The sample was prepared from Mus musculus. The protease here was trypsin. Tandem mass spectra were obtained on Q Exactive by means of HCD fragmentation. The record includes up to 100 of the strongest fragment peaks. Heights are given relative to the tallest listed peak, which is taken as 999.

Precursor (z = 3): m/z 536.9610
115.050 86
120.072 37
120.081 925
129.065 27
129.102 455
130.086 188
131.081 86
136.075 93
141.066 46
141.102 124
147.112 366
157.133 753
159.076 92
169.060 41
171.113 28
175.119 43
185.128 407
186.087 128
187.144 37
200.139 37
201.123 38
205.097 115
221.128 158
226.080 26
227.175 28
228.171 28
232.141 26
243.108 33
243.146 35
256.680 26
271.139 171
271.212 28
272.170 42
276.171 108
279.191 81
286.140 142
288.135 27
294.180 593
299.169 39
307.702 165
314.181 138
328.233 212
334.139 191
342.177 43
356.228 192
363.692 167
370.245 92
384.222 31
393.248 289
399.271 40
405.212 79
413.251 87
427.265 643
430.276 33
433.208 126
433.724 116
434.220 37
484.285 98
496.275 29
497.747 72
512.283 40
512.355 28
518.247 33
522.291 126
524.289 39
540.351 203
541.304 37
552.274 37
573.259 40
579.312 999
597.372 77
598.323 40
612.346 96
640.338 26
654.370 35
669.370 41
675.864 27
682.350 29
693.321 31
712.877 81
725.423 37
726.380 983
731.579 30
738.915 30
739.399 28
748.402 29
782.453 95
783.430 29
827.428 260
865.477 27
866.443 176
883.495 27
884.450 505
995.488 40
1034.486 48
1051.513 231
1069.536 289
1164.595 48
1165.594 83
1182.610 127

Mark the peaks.
y1 147.112 | y2 294.180 | y3 393.248 | y4 522.291 | y5 579.312 | y6 726.380 | y6++ 363.692 | y7 827.428 | y8 884.450 | y10 1069.536 | y11 1182.610 | y12++ 712.877 | y13++ 748.402 | b2 185.128 | b3 427.265 | b4 540.351 | b5 597.372 | b6 725.423 | b7 782.453 | b8 883.495 | y1-H2O 129.102 | y1-NH3 130.086 | y2-H2O 276.171 | y7-H2O++ 405.212 | y8-H2O 866.443 | y8-H2O++ 433.724 | y8-NH3++ 434.220 | y9-NH3 995.488 | y9-H2O++ 497.747 | y10-H2O 1051.513 | y11-H2O 1164.595 | y11-NH3 1165.594 | y13-H2O++ 739.399 | a2 157.133 | a3 399.271 | a4 512.355 | int GT-CO 131.081 | int GT-H2O 141.066 | int GT 159.076 | int IG 171.113 | int GQ 186.087 | int FG 205.097 | int GQG 243.108 | int GEV 286.140 | int IGQ 299.169 | int AK(gg) 314.181 | int K(gg)I-CO 328.233 | int FGE 334.139 | int K(gg)I 356.228 | int K(gg)IG 413.251 | int FGEV 433.208 | int AK(gg)IG 484.285 | imm. F 120.081

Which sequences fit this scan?
1) LAK(gg)IGQGTFGEVFK, probability 99%

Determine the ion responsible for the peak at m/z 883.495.
It is b8 at m/z 883.495: the first 8 residues (LAKIGQGT), charge 1+.